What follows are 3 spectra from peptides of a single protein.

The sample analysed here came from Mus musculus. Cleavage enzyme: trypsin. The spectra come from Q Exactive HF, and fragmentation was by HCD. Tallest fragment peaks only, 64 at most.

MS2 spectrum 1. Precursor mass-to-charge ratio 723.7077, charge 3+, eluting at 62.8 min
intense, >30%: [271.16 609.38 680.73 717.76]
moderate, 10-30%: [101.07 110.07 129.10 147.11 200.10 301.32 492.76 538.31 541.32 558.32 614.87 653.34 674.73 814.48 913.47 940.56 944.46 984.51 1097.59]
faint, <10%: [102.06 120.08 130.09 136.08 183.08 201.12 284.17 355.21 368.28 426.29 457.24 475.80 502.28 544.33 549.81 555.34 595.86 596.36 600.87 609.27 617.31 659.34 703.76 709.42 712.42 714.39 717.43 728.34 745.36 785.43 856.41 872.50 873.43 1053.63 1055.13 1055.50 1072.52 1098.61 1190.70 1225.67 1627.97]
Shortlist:
#1 AQLSRDLEALQAQQDFAHK (firm, 99%)
Fragment ions: 101.07 (imm(Q)); 102.06 (imm(E)); 110.07 (imm(H)); 120.08 (imm(F)); 129.10 (y(1)-H2O); 130.09 (y(1)-NH3); 147.11 (y(1)); 183.08 (b(2)-NH3); 200.10 (b(2)); 284.17 (y(2)); 355.21 (y(3)); 457.24 (b(8)++); 492.76 (b(9)++); 502.28 (y(4)); 538.31 (b(5)-H2O); 617.31 (y(5)); 653.34 (b(6)-H2O); 728.34 (y(6)-NH3); 745.36 (y(6)); 856.41 (y(7)-NH3); 873.43 (y(7)); 913.47 (b(8)); 944.46 (y(8)); 984.51 (b(9)); 1055.50 (y(9)-NH3); 1072.52 (y(9)); 1097.59 (b(10)); 1225.67 (b(11))

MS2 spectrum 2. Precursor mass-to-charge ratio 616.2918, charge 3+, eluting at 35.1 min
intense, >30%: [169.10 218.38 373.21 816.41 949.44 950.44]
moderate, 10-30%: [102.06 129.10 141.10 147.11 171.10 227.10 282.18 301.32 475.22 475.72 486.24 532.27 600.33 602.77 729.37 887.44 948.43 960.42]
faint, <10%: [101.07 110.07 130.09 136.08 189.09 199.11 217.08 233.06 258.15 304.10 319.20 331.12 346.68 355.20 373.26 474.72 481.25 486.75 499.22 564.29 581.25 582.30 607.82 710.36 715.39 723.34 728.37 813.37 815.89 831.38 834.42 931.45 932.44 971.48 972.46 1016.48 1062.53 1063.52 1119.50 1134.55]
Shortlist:
#1 ENRVTQCEASENIPEK (firm, 99%)
Fragment ions: 101.07 (imm(Q)); 102.06 (a(1)); 129.10 (y(1)-H2O); 130.09 (y(1)-NH3); 147.11 (y(1)); 258.15 (y(2)-H2O); 304.10 (int. CEA); 331.12 (int. SEN); 355.20 (y(3)-H2O); 373.21 (y(3)); 481.25 (b(4)-H2O); 582.30 (b(5)-H2O); 600.33 (y(5)); 710.36 (b(6)-H2O); 728.37 (b(6)); 729.37 (y(6)); 813.37 (b(7)-H2O); 816.41 (y(7)); 831.38 (b(7)); 887.44 (y(8)); 960.42 (b(8)); 1016.48 (y(9)); 1119.50 (y(10))

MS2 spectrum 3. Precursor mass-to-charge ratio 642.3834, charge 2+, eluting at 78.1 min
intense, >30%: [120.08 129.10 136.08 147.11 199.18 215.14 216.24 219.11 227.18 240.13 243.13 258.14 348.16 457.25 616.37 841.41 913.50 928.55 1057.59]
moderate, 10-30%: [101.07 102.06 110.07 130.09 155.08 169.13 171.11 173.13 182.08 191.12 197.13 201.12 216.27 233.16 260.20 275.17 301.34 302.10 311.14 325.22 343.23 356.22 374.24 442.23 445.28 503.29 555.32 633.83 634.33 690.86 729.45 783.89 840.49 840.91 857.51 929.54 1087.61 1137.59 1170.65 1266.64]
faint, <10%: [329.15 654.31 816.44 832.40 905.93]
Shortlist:
#1 LLEAQILEVQK (firm, 99%)
Fragment ions: 101.07 (imm(Q)); 102.06 (imm(E)); 129.10 (y(1)-H2O); 130.09 (y(1)-NH3); 147.11 (y(1)); 199.18 (a(2)); 227.18 (b(2)); 258.14 (y(2)-NH3); 275.17 (y(2)); 311.14 (int. EAQ-H2O); 329.15 (int. EAQ); 356.22 (b(3)); 374.24 (y(3)); 442.23 (int. LEAQ); 503.29 (y(4)); 555.32 (b(5)); 616.37 (y(5)); 729.45 (y(6)); 840.49 (y(7)-NH3); 857.51 (y(7)); 928.55 (y(8)); 1057.59 (y(9))

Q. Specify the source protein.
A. GRIP and coiled-coil domain-containing protein 2 (Gcc2, Q8CHG3).